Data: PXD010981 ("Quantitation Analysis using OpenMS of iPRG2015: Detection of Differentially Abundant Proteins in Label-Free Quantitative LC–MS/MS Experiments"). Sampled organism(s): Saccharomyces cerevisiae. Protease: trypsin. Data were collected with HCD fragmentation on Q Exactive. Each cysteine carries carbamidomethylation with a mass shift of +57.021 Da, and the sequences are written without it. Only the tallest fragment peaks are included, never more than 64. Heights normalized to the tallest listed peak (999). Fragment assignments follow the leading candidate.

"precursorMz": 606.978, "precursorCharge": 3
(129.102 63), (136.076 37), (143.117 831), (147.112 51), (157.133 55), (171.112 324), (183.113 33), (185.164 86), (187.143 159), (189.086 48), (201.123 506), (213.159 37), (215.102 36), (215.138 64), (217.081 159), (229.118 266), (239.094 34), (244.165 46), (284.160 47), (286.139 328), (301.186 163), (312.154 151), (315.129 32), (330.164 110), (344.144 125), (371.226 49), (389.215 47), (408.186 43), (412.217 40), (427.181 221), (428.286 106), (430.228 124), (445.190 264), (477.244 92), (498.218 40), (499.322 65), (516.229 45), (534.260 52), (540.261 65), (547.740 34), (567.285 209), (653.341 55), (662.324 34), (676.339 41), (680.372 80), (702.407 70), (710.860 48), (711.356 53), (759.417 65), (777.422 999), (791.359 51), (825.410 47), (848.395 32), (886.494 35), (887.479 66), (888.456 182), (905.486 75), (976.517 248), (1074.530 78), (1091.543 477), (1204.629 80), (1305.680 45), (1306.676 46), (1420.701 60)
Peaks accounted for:
y(1)-H2O: 129.102
a(2): 143.117
y(1): 147.112
b(2): 171.112
int TI-CO: 187.143
int DT-CO: 189.086
int DI-CO: 201.123
int VD: 215.102
int TI: 215.138
int DT: 217.081
int DI: 229.118
y(2): 244.165
y(3)-NH3: 284.160
b(3): 286.139
y(3): 301.186
int IDT-H2O: 312.154
int DAQ: 315.129
int IDT: 330.164
int DID: 344.144
y(7)^2+: 389.215
y(4)-H2O: 412.217
y(4): 430.228
int DIDT: 445.190
int PLHE: 477.244
y(5): 567.285
y(12)^2+: 653.341
y(6): 680.372
y(13)^2+: 710.860
y(13)^2+ isotope: 711.356
y(7)-H2O: 759.417
y(7): 777.422
y(8)-NH3: 888.456
y(8): 905.486
y(9): 976.517
y(10): 1091.543
y(11): 1204.629
y(12): 1305.680
y(12) isotope: 1306.676
y(13): 1420.701
ID: AVDIDTIDAQPLHEGPK
Confidence: 99%
Mods: none | Theoretical neutral mass: 1817.9159 Da | Bond coverage: 15 of 16 | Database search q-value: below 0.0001 | Species: Saccharomyces cerevisiae | Neutral mass: 1817.912 Da | Residues the ladder does not order: A1-V2